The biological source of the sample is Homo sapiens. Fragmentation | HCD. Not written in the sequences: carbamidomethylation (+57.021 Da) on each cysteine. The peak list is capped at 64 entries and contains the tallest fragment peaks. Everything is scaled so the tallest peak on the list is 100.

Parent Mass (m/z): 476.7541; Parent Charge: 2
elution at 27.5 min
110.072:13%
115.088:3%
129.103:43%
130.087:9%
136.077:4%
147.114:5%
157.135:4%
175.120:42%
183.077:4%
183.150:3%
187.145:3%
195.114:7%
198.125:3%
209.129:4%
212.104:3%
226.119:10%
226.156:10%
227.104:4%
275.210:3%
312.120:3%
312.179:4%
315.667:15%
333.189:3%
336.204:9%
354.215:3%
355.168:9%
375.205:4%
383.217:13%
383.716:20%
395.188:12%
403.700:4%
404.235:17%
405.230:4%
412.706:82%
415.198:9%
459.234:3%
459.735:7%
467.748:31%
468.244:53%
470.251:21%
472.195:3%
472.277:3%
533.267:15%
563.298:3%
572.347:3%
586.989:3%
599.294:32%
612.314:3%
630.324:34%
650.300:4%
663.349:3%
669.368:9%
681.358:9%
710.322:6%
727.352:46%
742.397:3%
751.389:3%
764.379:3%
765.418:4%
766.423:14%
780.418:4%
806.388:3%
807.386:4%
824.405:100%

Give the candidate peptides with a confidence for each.
KPQESAHR - firm, 99%

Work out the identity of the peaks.
  110.072 Imm-H
  175.120 y1
  198.125 int PQ-CO
  209.129 b2-NH3
  226.119 int PQ
  226.156 b2
  312.179 y2
  336.204 b3-H2O
  354.215 b3
  383.217 y3
  403.700 y7-H2O^2
  412.706 y7^2
  467.748 prec-H2O^2
  468.244 prec-NH3^2
  470.251 y4
  599.294 y5
  710.322 y6-NH3
  727.352 y6
  806.388 y7-H2O
  807.386 y7-NH3
  824.405 y7

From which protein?
Septin-9 (SEPTIN9, Q9UHD8), residues 156 to 163.